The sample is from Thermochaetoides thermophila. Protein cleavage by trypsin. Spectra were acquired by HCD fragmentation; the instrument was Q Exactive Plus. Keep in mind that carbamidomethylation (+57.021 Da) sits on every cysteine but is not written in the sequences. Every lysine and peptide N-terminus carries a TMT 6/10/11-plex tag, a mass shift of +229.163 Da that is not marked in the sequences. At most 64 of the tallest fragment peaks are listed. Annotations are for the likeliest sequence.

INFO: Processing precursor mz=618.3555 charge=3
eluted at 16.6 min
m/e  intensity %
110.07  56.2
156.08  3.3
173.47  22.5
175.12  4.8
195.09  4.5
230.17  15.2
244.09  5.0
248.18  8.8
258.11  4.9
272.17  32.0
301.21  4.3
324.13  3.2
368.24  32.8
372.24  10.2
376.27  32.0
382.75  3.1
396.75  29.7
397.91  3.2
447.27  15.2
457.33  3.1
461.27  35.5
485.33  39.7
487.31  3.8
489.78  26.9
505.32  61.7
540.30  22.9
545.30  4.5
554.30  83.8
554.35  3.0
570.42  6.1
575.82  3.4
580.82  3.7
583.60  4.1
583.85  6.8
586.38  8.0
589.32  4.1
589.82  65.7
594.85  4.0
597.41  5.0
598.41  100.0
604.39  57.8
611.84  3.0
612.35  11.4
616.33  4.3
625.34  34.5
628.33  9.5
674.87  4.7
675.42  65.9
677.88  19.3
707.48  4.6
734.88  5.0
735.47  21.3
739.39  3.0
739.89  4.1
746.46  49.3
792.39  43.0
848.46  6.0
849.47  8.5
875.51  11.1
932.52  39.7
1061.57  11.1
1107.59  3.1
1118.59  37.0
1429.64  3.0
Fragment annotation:
110.07: imm H
195.09: int. HG
230.17: intact tag
244.09: int. GEG
258.11: int. GEA
301.21: b1
324.13: int. HGE
368.24: b5²⁺
372.24: b2
376.27: y1
396.75: b6²⁺
457.33: a3
461.27: b7²⁺
485.33: b3
487.31: y2-H2O
489.78: b8²⁺
505.32: y2
545.30: b9-H2O²⁺
554.30: b9²⁺
570.42: a4
580.82: b10-H2O²⁺
586.38: y3-H2O
589.82: b10²⁺
598.41: b4
604.39: y3
612.35: precursor-H2O³⁺
616.33: b11-H2O²⁺
625.34: b11²⁺
628.33: y10²⁺
674.87: b12²⁺
675.42: y4
707.48: a5
735.47: b5
739.39: b13²⁺
739.89: b13²⁺ isotope
746.46: y5
875.51: y6
932.52: y7
1061.57: y8
1107.59: b9
1118.59: y9
Best match: AALLHGEGEAAVEK [0.99]
Modified residues: only the fixed ones | Chemical formula: C76[13C]8H139N19[15N]2O25 | Mass error: -0.7 ppm | Share of listed intensity explained: 81% | Backbone bonds with an ion: 13 of 13 | Taxon: Chaetomium thermophilum | Observed mass: 1852.045 Da